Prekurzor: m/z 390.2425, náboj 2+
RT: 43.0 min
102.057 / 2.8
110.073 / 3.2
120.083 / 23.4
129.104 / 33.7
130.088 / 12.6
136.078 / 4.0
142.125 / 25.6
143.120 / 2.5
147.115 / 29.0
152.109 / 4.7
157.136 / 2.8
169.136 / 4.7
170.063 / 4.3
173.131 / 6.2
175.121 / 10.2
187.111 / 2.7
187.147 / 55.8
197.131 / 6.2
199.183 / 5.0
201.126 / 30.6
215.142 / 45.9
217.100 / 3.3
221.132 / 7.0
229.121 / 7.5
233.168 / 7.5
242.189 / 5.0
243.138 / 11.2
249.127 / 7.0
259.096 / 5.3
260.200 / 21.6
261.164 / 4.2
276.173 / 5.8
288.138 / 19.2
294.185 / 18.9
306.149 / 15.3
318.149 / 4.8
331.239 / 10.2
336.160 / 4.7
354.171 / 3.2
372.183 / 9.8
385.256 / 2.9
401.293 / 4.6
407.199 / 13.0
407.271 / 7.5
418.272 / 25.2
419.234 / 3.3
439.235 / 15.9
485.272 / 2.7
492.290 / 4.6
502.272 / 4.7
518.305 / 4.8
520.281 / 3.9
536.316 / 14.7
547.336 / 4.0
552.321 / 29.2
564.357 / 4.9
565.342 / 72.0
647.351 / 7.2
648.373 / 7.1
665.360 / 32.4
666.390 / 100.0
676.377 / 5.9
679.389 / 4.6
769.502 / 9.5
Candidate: ITFSAIK (99%)
Monoisotopic mass: 778.4589 Da
Mass error: +14.8 ppm
Bonds covered: 6 of 6
Order not fixed by the main ion series: none
Labelled peaks:
ion	m/z
imm(F)	120.08
y1-H2O	129.10
y1-NH3	130.09
y1	147.12
a2	187.15
b2-H2O	197.13
y4-NH3²⁺	201.13
b2	215.14
TF-CO internal	221.13
y2-H2O	242.19
TF internal	249.13
y2	260.20
FSA-H2O internal	288.14
FSA internal	306.15
TFS-H2O internal	318.15
y3	331.24
TFS internal	336.16
TFSA internal	407.20
y4	418.27
FSAI internal	419.23
a5	492.29
b5-H2O	502.27
b5	520.28
y5-H2O	547.34
y5	565.34
y6	666.39

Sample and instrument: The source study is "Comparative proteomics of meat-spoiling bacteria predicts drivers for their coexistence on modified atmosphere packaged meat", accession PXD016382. Sample conditions: material: bacterial cells; medium: meat simulation medium; time: exponential growth phase. The enzyme used for digestion was trypsin. MS2 spectra: HCD, acquired on Q Exactive HF-X.